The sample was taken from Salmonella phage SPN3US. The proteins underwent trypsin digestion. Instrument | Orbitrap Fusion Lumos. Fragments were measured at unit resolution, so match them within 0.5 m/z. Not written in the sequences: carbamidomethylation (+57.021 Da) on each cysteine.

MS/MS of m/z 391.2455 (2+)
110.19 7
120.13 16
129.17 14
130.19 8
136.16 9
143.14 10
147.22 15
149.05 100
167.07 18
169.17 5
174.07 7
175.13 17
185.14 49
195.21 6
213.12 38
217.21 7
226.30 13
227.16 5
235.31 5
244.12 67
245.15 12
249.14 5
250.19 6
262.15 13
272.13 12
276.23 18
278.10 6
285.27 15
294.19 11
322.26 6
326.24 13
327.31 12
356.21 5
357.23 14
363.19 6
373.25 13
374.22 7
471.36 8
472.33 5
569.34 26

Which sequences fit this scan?
VLPDIPK
Probability: 99%

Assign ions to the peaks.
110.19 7 ?
120.13 16 ?
129.17 14 y(1)-H2O
130.19 8 ?
136.16 9 ?
143.14 10 ?
147.22 15 y(1)
149.05 100 ?
167.07 18 ?
169.17 5 ?
174.07 7 ?
175.13 17 ?
185.14 49 a(2)
195.21 6 b(2)-H2O
213.12 38 b(2)
217.21 7 ?
226.30 13 ?
227.16 5 ?
235.31 5 ?
244.12 67 y(2)
245.15 12 ?
249.14 5 ?
250.19 6 ?
262.15 13 ?
272.13 12 ?
276.23 18 ?
278.10 6 ?
285.27 15 y(5)²⁺
294.19 11 ?
322.26 6 ?
326.24 13 ?
327.31 12 ?
356.21 5 ?
357.23 14 y(3)
363.19 6 ?
373.25 13 ?
374.22 7 ?
471.36 8 ?
472.33 5 ?
569.34 26 y(5)

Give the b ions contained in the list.
b2.

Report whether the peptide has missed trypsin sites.
Zero.

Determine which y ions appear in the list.
y1, y2, y3 and y5.

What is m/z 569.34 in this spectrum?
The annotation at m/z 569.34 is y(5), which stands for the last 5 residues (PDIPK), charge 1+.